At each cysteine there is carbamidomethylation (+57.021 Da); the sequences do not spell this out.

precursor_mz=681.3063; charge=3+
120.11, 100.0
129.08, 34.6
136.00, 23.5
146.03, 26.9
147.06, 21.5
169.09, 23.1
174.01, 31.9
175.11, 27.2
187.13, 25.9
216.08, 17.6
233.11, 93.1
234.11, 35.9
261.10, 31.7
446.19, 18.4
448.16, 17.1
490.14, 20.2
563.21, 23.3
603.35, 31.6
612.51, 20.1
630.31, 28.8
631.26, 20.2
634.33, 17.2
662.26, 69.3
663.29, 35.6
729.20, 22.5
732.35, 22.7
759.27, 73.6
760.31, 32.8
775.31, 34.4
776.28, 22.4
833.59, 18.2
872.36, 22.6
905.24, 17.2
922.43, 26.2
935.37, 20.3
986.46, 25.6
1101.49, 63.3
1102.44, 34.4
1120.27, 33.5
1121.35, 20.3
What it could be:
- [Acetyl]-MDDSREESQFIVDDVSK - 99%
Calculated mass: 2040.8946 Da
Mass error: +1.2 ppm
Source protein: Dynein light chain Tctex-type (Dlc90F, Q94524)
Location: 1-17
Protein's organism: Drosophila melanogaster
Precursor neutral mass: 2040.897 Da
Stretches of unproven order: D2-E7, S8-Q9, D14-V15
Assigned peaks: y1 +K = 147.06 | y2 +S = 234.11 | y4 +DV = 448.16 | y5 +D = 563.21 | y6 +V = 662.26 | y7 +I = 775.31 | y8 +F = 922.43 | y16^2 = 935.37 | b1 +[Acetyl]-M = 174.01 | b7 = 905.24 | b9 +SQ = 1120.27 | y1-H2O = 129.08 | y2-H2O = 216.08 | a1 = 146.03 | a2 = 261.10 | imm F = 120.11 | y6 isotope = 663.29 | b9 isotope = 1121.35

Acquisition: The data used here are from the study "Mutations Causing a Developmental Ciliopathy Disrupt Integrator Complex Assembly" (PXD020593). Species listed for the study: Drosophila melanogaster and Homo sapiens. Sample details: strain: S2. The proteins had been digested by trypsin. Source instrument: Orbitrap Fusion. MS2 resolution: low (0.5 m/z tolerance).